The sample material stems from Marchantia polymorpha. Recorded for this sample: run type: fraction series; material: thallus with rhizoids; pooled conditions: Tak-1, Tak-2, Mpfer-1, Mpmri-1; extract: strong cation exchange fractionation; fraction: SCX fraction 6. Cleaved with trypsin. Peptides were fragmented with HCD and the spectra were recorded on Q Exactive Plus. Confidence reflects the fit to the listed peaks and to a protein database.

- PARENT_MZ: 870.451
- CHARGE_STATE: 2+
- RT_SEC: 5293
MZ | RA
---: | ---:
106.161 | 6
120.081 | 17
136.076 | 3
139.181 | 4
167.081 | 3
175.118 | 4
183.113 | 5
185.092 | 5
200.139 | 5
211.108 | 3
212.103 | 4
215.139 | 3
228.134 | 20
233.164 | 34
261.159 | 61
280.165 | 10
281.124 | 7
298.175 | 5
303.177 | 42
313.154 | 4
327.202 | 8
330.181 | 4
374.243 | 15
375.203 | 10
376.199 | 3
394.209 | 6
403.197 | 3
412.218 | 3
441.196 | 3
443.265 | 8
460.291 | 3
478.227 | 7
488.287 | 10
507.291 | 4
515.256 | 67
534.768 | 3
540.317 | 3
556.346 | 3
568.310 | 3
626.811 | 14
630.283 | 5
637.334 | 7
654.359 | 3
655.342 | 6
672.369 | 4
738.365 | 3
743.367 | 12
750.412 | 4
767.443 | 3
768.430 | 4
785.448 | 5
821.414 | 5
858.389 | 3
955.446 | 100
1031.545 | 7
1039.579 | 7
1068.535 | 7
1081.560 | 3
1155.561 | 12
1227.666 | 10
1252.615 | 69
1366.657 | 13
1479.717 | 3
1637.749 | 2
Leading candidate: LFLNPSLPDLDPDQR
Match confidence: very strong, 99%
Modified residues: none
Explained intensity: 83%
Backbone bonds with an ion: 12 of 14
Measured neutral mass: 1738.887 Da
Residues whose order the peaks leave open: L1-F2, P12-D13
Annotated peaks: 120.081 is immonium F | 167.081 is internal-PS-H2O | 175.118 is y1+ | 185.092 is internal-PS | 200.139 is internal-LN-CO | 212.103 is internal-NP | 228.134 is internal-LN | 233.164 is a2+ | 261.159 is b2+ | 280.165 is internal-PSL-H2O | 298.175 is internal-PSL | 303.177 is y2+ | 374.243 is b3+ | 375.203 is internal-FLN | 412.218 is internal-LNPS | 441.196 is internal-PDLD | 460.291 is a4+ | 478.227 is y8++ | 488.287 is b4+ | 515.256 is y4+ | 534.768 is y9++ | 568.310 is b5-NH3+ | 626.811 is y11++ | 630.283 is y5+ | 654.359 is b6-H2O+ | 655.342 is b6-NH3+ | 672.369 is b6+ | 743.367 is y6+ | 767.443 is b7-H2O+ | 768.430 is b7-NH3+ | 785.448 is b7+ | 858.389 is y7+ | 955.446 is y8+ | 1068.535 is y9+ | 1155.561 is y10+ | 1252.615 is y11+ | 1366.657 is y12+